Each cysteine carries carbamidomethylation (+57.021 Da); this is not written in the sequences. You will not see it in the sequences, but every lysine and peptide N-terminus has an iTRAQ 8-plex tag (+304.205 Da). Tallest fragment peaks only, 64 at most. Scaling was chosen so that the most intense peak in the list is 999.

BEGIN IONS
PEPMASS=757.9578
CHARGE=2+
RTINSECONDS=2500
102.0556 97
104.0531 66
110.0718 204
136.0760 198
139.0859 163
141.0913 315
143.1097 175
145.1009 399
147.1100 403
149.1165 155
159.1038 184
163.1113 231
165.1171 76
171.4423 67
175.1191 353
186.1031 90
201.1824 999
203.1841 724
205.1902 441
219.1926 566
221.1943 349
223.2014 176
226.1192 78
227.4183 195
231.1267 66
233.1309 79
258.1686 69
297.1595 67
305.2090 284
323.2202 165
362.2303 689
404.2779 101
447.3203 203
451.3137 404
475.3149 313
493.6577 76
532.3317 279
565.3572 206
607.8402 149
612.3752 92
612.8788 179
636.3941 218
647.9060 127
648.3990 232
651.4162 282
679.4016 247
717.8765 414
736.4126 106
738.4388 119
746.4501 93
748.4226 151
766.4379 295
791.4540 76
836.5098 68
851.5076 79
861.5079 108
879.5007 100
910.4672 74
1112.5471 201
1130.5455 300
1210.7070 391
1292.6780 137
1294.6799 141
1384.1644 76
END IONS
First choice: GLGFSIAGGK
Match probability: 0.99
Chemical formula: C55[13C]14H115N17[15N]2O18
Theoretical neutral mass: 1513.9078 Da
Bond coverage: 8 of 9
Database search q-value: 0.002
Protein: Protein scribble homolog (SCRIB, A0A452F8T4)
Residues: 857-866
Species: Capra hircus
Residues whose order the peaks leave open: none
Annotation: 362.2303 b1, 451.3137 y1, 475.3149 b2, 766.4379 b5, 305.2090 tag ion, 532.3317 b3, 679.4016 b4, 636.3941 y4, 565.3572 y3, 447.3203 a2, 748.4226 b5-H2O, 738.4388 a5, 861.5079 b6-H2O, 836.5098 y6

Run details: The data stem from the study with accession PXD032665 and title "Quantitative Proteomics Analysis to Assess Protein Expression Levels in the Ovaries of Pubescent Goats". Sampled organism(s): Capra hircus. Sample details: strain: Anhui white goat; material: ovary; itraq mix: prepubertal and pubertal ovaries. The enzyme used for digestion was trypsin. Tandem mass spectra were obtained on Q Exactive HF.